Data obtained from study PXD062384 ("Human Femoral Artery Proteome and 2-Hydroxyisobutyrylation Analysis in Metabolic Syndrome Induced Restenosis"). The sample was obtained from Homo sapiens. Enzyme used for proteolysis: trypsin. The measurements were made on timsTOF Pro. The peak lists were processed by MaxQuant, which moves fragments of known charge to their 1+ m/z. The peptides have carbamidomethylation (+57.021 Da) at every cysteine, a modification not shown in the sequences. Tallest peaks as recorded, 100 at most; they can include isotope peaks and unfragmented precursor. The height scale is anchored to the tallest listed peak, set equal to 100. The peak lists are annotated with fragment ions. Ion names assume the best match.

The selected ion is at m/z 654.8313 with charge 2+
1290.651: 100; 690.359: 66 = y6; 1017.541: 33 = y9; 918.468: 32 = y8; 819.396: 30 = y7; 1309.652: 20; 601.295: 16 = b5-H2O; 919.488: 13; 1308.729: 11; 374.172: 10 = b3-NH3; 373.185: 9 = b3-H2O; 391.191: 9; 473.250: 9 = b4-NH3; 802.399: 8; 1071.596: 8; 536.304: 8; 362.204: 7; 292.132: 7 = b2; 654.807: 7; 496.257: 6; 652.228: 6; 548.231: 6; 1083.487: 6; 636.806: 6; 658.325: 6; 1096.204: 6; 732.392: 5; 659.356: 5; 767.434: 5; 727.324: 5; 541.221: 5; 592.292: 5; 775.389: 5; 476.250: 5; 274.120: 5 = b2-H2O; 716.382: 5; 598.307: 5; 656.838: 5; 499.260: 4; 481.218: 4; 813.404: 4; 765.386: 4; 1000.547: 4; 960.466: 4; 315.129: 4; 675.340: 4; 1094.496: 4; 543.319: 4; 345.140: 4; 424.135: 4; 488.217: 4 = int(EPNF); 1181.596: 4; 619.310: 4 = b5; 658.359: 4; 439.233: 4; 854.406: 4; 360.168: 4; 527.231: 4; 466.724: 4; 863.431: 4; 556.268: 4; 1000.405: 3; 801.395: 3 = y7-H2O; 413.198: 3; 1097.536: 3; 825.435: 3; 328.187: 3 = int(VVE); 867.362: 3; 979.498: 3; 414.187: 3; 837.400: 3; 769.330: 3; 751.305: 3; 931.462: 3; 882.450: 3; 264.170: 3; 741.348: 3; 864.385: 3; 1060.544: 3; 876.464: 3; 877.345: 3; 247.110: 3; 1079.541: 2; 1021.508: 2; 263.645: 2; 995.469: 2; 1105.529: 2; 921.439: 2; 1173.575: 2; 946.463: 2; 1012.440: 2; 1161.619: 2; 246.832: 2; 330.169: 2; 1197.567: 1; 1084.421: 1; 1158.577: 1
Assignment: QYVVEPNFANK, probability 0.90
Modified residues: none | Theoretical neutral mass: 1307.6510 Da | Intensity explained: 34% | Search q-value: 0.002 | Organism: Homo sapiens | Precursor neutral mass: 1307.648 Da